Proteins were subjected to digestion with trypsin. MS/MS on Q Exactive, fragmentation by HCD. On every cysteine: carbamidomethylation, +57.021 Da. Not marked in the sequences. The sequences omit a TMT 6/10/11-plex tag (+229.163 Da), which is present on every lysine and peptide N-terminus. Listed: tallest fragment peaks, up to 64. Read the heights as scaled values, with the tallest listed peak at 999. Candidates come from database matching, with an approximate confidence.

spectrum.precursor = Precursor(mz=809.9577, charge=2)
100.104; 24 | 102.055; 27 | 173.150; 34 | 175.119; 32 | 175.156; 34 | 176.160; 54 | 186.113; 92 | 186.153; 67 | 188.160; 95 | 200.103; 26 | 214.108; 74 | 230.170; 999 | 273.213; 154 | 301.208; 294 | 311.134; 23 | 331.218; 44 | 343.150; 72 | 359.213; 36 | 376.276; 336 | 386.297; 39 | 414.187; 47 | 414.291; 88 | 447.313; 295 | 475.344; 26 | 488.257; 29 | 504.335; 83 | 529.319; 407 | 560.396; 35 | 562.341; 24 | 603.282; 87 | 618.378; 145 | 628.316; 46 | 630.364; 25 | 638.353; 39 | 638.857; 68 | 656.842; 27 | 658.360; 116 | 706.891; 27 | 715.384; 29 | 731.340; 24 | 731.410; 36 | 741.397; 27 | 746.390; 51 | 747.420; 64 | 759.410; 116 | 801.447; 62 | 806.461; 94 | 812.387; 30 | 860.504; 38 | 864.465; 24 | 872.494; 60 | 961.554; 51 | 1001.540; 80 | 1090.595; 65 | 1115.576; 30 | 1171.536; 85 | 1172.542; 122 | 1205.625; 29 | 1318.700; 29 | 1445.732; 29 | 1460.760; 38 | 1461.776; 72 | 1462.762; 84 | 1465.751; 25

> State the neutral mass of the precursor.
Result 1617.901 Da; calc: (m/z − 1.00728) × 2.

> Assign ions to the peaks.
102.055 = immonium E; 230.170 = tag ion; 273.213 = a1; 301.208 = b1; 376.276 = y1; 386.297 = a2; 414.291 = b2; 504.335 = y2; 529.319 = b3; 618.378 = y3; 630.364 = a4; 658.360 = b4; 731.410 = a5; 741.397 = b5-H2O; 747.420 = y4; 759.410 = b5; 801.447 = p-NH3²⁺; 860.504 = y5; 872.494 = b6; 961.554 = y6; 1001.540 = b7; 1090.595 = y7; 1115.576 = b8; 1205.625 = y8; 1318.700 = y9

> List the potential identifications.
ALDETLENQK
P(correct): 99%

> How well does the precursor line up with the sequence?
The theoretical m/z is 809.9562, which gives an error of +1.8 ppm.